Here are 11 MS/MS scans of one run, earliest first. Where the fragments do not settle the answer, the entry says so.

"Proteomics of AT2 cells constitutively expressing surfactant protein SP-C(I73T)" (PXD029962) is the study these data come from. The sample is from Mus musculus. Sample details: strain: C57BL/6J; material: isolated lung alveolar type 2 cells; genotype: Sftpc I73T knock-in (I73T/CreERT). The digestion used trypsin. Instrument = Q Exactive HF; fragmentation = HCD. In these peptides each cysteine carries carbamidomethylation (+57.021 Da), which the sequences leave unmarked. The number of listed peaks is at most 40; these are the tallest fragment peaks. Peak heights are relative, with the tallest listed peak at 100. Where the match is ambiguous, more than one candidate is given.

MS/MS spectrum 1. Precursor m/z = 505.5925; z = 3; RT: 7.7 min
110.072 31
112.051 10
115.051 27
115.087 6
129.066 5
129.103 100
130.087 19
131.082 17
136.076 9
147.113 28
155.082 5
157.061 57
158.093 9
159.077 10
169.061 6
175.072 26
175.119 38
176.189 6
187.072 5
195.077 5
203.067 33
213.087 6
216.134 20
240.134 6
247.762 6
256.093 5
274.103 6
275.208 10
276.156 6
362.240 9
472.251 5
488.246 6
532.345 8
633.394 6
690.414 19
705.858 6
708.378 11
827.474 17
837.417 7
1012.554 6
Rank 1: SDATQNAHGTGISKK (near certain)
Observed mass: 1513.756 Da
Annotation: y1+ = 147.113, y2+ = 275.208, y3+ = 362.240, y5+ = 532.345, y6+ = 633.394, y7+ = 690.414, y8+ = 827.474, y10+ = 1012.554, b2+ = 203.067, b3+ = 274.103, y1-H2O+ = 129.103, y1-NH3+ = 130.087, y14-NH3++ = 705.858, b3-H2O+ = 256.093, a2+ = 175.072, H immonium = 110.072

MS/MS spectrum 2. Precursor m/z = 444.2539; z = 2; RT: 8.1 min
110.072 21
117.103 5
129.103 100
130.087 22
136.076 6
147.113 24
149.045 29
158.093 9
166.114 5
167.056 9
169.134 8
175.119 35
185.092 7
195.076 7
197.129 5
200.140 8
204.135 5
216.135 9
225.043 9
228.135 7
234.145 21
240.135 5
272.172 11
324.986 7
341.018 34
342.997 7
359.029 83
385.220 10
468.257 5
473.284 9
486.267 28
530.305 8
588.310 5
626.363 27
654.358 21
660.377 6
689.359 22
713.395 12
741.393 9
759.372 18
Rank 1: RVETPASK (near certain)
Observed mass: 886.493 Da
Annotation: y1+ = 147.113, y2+ = 234.145, b3+ = 385.220, b4+ = 486.267, b6+ = 654.358, b7+ = 741.393, y1-H2O+ = 129.103, y1-NH3+ = 130.087, y2-H2O+ = 216.135, b4-H2O+ = 468.257, a6+ = 626.363, a7+ = 713.395

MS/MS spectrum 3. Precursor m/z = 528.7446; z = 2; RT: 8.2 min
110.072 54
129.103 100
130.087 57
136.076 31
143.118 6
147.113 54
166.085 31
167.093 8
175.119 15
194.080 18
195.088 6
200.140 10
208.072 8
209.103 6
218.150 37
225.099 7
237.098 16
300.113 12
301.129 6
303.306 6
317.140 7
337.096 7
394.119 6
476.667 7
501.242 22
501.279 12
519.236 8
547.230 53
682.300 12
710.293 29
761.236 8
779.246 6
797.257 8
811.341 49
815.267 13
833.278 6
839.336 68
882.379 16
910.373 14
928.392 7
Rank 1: CRTEYEAK (near certain)
Observed mass: 1055.475 Da
Annotation: y1+ = 147.113, y2+ = 218.150, b2+ = 317.140, b4+ = 547.230, b5+ = 710.293, b6+ = 839.336, b7+ = 910.373, y1-H2O+ = 129.103, y1-NH3+ = 130.087, y2-H2O+ = 200.140, b2-NH3+ = 300.113, a4+ = 519.236, a5+ = 682.300, a6+ = 811.341, a7+ = 882.379, Y immonium = 136.076

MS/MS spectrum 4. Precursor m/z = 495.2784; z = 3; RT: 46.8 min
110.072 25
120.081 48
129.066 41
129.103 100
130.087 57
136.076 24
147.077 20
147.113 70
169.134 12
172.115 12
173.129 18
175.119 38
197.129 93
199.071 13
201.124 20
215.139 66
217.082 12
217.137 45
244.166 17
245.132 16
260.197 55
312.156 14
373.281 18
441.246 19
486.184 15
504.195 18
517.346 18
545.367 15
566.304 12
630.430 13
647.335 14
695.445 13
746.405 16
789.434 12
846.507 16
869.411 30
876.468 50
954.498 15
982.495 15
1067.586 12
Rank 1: EISSESRPPQILK (very likely)
Observed mass: 1482.813 Da
Annotation: y1+ = 147.113, y2+ = 260.197, y3+ = 373.281, y6+ = 695.445, y1-H2O+ = 129.103, y1-NH3+ = 130.087, b3-H2O+ = 312.156, b8-NH3+ = 869.411, a2+ = 215.139

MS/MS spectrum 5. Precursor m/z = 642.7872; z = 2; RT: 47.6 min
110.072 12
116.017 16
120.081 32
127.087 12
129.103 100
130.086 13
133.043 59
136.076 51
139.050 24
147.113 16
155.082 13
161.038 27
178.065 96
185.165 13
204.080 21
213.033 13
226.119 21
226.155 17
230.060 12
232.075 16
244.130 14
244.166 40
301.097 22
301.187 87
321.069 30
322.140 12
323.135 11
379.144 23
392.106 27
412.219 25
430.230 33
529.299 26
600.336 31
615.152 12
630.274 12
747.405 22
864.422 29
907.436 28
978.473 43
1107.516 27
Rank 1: VLTADFCNGCK (toss-up)
Observed mass: 1283.560 Da
Annotation: y1+ = 147.113, y1-H2O+ = 129.103, y1-NH3+ = 130.086, a2+ = 185.165, F immonium = 120.081, C(cam) immonium = 133.043
Probable co-eluting peptide: CCAADDKEACFAVEGPK [z=3] - y2+ = 244.166, y3+ = 301.187, b2+ = 321.069, b3+ = 392.106, y4+ = 430.230, y5+ = 529.299, y6+ = 600.336, y7+ = 747.405, y8+ = 907.436, y9+ = 978.473, y10+ = 1107.516

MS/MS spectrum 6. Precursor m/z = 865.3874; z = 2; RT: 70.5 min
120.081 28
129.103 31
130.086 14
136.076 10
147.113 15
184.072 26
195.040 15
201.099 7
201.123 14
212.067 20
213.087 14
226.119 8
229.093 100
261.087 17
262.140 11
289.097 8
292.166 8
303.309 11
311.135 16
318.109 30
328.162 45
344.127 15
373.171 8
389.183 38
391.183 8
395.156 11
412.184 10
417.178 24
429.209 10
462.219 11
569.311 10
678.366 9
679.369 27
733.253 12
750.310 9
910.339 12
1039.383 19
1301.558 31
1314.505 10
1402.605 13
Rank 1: NNVTPDMMEEMYKK (very likely)
Observed mass: 1728.760 Da
Annotation: y1+ = 147.113, y4+ = 569.311, y10+ = 1301.558, y11+ = 1402.605, b2+ = 229.093, b3+ = 328.162, b4+ = 429.209, y1-H2O+ = 129.103, y1-NH3+ = 130.086, b2-NH3+ = 212.067, b3-NH3+ = 311.135, b4-NH3+ = 412.184, a2+ = 201.099, int VT = 201.123, int PD = 213.087, int YK = 292.166, int PDM = 344.127, int PDMMEE = 733.253, Y immonium = 136.076

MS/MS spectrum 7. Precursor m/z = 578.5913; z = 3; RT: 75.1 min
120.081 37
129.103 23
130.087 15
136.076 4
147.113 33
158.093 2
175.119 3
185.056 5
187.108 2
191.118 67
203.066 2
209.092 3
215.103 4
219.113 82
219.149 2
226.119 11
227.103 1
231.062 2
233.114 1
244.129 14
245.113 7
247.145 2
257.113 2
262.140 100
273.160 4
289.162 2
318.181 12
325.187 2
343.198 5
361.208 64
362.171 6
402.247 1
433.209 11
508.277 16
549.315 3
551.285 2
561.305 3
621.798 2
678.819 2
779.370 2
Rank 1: DDFNSGYRDDFLGGR (very likely)
Observed mass: 1732.752 Da
Annotation: y1+ = 175.119, y3+ = 289.162, y4+ = 402.247, y5+ = 549.315, y7+ = 779.370, y11++ = 621.798, y12++ = 678.819, b2+ = 231.062, y1-NH3+ = 158.093, a2+ = 203.066, F immonium = 120.081, Y immonium = 136.076

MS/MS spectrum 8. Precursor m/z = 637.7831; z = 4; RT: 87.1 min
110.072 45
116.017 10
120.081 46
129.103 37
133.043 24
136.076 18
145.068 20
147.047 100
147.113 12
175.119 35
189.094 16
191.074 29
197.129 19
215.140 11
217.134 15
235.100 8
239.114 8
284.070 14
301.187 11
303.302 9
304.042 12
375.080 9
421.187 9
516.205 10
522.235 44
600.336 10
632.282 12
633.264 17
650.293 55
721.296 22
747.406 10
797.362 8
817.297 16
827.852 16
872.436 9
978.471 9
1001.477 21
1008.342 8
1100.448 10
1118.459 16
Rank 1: ERDDGEDSLTHADVNPFQTMDR (very likely)
Observed mass: 2547.103 Da
Annotation: y1+ = 175.119, y3+ = 421.187, y4+ = 522.235, y5+ = 650.293, y6+ = 797.362, b4+ = 516.205, b7+ = 817.297, b10+ = 1118.459, b13++ = 721.296, b15++ = 827.852, y5-H2O+ = 632.282, y5-NH3+ = 633.264, b10-H2O+ = 1100.448, int LT-H2O = 197.129, int LT = 215.140, int TH = 239.114, H immonium = 110.072, F immonium = 120.081

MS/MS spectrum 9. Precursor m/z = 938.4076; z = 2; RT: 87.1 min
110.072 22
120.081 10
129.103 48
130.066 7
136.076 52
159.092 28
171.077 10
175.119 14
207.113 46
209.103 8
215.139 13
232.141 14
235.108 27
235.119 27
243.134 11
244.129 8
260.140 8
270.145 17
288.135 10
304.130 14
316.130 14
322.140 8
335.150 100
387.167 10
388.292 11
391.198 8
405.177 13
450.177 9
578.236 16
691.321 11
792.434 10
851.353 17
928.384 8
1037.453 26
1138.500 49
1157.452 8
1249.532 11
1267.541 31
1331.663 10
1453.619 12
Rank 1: AYSTWETVSCLQDCR (near certain)
Observed mass: 1874.801 Da
Annotation: y1+ = 175.119, y2+ = 335.150, y3+ = 450.177, y4+ = 578.236, y5+ = 691.321, y6+ = 851.353, y8+ = 1037.453, y9+ = 1138.500, y10+ = 1267.541, y11+ = 1453.619, b2+ = 235.108, b3+ = 322.140, y10-H2O+ = 1249.532, b3-H2O+ = 304.130, b4-H2O+ = 405.177, a2+ = 207.113, int TW-CO = 260.140, int TW = 288.135, int WE = 316.130, Y immonium = 136.076, W immonium = 159.092

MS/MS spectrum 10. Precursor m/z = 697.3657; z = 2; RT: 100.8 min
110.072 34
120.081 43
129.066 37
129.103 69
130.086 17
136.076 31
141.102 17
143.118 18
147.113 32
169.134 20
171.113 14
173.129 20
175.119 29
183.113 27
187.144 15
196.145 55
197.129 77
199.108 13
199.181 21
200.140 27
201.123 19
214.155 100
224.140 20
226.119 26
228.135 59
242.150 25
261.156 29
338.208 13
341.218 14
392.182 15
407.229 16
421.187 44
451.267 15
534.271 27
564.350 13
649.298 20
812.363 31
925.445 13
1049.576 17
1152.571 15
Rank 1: QILNIYDLCNK (near certain)
Observed mass: 1392.717 Da
Annotation: y1+ = 147.113, y2+ = 261.156, y3+ = 421.187, y4+ = 534.271, y5+ = 649.298, y6+ = 812.363, y7+ = 925.445, y9+ = 1152.571, b2+ = 242.150, y1-H2O+ = 129.103, y1-NH3+ = 130.086, b2-H2O+ = 224.140, b3-NH3+ = 338.208, b4-H2O+ = 451.267, b5-H2O+ = 564.350, a2+ = 214.155, int ILN = 341.218, int IYD = 392.182, Y immonium = 136.076

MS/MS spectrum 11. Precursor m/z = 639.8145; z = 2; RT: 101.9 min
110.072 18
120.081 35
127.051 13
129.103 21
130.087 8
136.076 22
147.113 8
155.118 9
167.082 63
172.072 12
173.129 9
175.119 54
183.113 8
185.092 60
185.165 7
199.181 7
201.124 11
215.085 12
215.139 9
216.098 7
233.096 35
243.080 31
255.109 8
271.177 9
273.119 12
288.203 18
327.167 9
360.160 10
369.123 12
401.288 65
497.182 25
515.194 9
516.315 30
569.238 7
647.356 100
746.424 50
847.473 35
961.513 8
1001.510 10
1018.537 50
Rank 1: EMGNTVMDIIR (near certain)
Observed mass: 1277.614 Da
Annotation: y1+ = 175.119, y2+ = 288.203, y3+ = 401.288, y4+ = 516.315, y5+ = 647.356, y6+ = 746.424, y7+ = 847.473, y8+ = 961.513, y9+ = 1018.537, y2-NH3+ = 271.177, y9-NH3+ = 1001.510, b2-H2O+ = 243.080, b5-H2O+ = 515.194, a2+ = 233.096, int GN = 172.072, int TV-CO = 173.129, int TV-H2O = 183.113, int TV = 201.124, int NT = 216.098, int GNT-H2O = 255.109, int GNT = 273.119, int MDI = 360.160